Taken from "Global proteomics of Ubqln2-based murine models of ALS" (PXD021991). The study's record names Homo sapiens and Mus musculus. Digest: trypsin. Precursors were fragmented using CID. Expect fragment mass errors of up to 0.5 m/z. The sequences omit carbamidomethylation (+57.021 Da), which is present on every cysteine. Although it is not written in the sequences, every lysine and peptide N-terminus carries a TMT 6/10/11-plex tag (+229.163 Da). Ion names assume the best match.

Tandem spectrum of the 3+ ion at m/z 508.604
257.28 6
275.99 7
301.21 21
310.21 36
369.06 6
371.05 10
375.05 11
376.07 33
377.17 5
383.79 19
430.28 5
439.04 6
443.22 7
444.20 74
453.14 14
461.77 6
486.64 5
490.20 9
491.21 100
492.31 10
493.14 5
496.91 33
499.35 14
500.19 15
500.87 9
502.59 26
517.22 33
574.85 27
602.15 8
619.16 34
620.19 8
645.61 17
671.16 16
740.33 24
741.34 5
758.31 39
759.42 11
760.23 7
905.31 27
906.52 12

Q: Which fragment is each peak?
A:
y3 2+	310.21
y1	376.07
y1 13C	377.17
y4 2+	383.79
b5-H2O 2+	444.20
b5 2+	453.14
b2-H2O	490.20
y2	491.21
y2 13C	492.31
parent-H2O 3+	502.59
b6 2+	517.22
b7 2+	574.85
y3-NH3	602.15
y3	619.16
y3 13C	620.19
b3	671.16
b4-H2O	740.33
b4-H2O 13C	741.34
b4	758.31
b4 13C	759.42
b5	905.31

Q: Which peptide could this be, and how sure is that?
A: MFYSFQDK
How sure: 98%

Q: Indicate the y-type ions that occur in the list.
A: y1, y2, y3 and y4.

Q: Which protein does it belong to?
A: Serine/threonine-protein kinase 38 (STK38, Q15208, Homo sapiens), residues 152 to 159; the same sequence is also encoded elsewhere (other genes: 3).